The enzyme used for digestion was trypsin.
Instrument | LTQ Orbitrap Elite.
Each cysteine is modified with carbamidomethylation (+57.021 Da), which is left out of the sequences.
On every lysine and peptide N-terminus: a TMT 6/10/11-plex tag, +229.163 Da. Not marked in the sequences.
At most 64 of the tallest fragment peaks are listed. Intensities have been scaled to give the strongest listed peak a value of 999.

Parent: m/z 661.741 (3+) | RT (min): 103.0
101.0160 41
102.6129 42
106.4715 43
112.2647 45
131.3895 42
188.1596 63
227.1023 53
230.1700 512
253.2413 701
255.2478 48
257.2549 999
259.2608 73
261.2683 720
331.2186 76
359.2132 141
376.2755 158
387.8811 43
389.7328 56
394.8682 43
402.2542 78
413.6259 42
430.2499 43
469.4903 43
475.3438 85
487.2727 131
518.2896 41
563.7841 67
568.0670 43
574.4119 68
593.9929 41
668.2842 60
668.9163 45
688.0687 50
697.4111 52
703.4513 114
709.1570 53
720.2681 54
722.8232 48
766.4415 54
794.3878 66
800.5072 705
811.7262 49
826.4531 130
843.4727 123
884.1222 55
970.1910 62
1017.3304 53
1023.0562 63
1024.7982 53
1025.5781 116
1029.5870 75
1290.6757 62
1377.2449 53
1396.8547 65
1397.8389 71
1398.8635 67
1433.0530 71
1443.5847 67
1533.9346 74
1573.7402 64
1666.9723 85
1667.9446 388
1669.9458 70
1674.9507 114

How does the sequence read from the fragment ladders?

The 3+ precursor at m/z 661.741 corresponds to a neutral mass of 1982.201 Da.

y series | from C-terminus | start H2O + H+ (19.018):
y1 376.2755: +357.2577 = K(+229.16)
y2 475.3438: +99.0683 = V
y3 574.4119: +99.0681 = V
y4 703.4513: +129.0394 = E
y5 800.5072: +97.0559 = P
Taking the last y ion from MH+ leaves 1182.70 = a gap, not read here

Here is the b series, read from the N-terminus and starting from a proton (1.007):
b1 359.2132: +358.2059 = E with the terminal +229.16
b2 430.2499: +71.0367 = A
b3 487.2727: +57.0228 = G
b5 697.4111: +210.1384 = a gap that may be L/I + P (this step gives no order)
b6 826.4531: +129.0420 = E

From b 826.4531, y 800.5072 and the neutral mass: 357.26 = K(+229.16)

These singly charged ions give only part of the sequence: EAG[210.1384]EKPEVVK.

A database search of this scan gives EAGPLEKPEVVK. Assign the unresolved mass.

210.1384 Da is PL, whose residues add up to 210.137.
Calculated mass 1982.202 Da; observed 1982.201 Da.

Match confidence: firm
Annotated peaks: y1+ 376.2755 | y2+ 475.3438 | y3+ 574.4119 | y4+ 703.4513 | y5+ 800.5072 | b1+ 359.2132 | b2+ 430.2499 | b3+ 487.2727 | b5+ 697.4111 | b6+ 826.4531 | a1+ 331.2186 | a2+ 402.2542 | tag ion 230.1700